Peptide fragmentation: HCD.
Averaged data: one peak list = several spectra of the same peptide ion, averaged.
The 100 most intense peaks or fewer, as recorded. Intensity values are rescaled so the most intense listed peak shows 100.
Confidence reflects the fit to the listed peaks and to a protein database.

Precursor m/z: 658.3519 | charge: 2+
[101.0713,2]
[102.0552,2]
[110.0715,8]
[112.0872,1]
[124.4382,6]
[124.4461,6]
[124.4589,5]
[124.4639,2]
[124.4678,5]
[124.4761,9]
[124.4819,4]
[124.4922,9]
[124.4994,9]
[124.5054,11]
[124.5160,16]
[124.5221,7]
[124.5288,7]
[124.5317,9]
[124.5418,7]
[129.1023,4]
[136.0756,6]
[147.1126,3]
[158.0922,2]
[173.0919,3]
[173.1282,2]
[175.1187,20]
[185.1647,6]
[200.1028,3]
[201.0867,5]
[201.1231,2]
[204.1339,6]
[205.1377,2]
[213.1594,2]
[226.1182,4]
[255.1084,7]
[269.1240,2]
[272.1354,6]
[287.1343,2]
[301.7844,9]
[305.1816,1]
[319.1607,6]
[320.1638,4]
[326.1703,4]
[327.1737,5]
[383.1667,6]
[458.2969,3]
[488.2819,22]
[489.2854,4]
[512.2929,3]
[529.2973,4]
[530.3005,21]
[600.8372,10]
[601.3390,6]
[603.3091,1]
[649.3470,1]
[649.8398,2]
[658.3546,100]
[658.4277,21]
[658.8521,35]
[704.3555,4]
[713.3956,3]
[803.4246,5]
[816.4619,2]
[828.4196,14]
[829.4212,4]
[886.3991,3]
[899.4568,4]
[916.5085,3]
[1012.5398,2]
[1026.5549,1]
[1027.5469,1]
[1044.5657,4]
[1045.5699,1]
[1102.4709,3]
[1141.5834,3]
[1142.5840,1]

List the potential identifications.
* DRQIVTDALER (firm, 99%)

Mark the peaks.
imm Q 101.0713, imm E 102.0552, imm R-NH3 112.0872, y1-NH3 158.0922, y1 175.1187, b2-NH3 255.1084, b2 272.1354, y2-NH3 287.1343, b3-NH3 383.1667, y4 488.2819, y4 13C 489.2854, y10++ 600.8372, y10++ 13C 601.3390, y5 603.3091, precursor-H2O++ 649.3470, precursor-NH3++ 649.8398, precursor++ 658.3546, precursor++ 13C 658.8521, y6 704.3555, b6 713.3956, y7 803.4246, b7 828.4196, b7 13C 829.4212, b8 899.4568, y8 916.5085, b9 1012.5398, y9-H2O 1026.5549, y9-NH3 1027.5469, y9 1044.5657, y9 13C 1045.5699, b10 1141.5834, b10 13C 1142.5840

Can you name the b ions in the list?
b2, b6, b7, b8, b9 and b10.

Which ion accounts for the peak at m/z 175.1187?
Peak at m/z 175.1187, assigned y1: the last residue (R), charge 1+.

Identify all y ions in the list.
y1, y4, y5, y6, y7, y8, y9 and y10.